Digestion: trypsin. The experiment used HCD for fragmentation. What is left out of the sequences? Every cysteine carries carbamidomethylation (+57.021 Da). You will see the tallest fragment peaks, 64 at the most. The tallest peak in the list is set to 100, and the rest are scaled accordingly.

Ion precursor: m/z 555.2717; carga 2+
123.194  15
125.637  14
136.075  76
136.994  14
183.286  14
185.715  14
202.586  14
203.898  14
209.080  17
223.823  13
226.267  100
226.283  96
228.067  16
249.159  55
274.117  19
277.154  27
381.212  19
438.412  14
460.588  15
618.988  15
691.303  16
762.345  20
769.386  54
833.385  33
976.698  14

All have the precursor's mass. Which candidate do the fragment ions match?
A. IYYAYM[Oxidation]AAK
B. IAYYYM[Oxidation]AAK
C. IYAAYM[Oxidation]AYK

Answer: C
Ion types: b and y; matched: 2 for A, 1 for B and 5 for C.

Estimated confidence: 99%
Fragment matches:
381.21  y3 +AYK
691.30  y5 +YM[Oxidation]
762.35  y6 +A
833.39  y7 +A
277.15  b2 +IY
769.39  y7-CH4SO
249.16  a2
136.08  immonium Y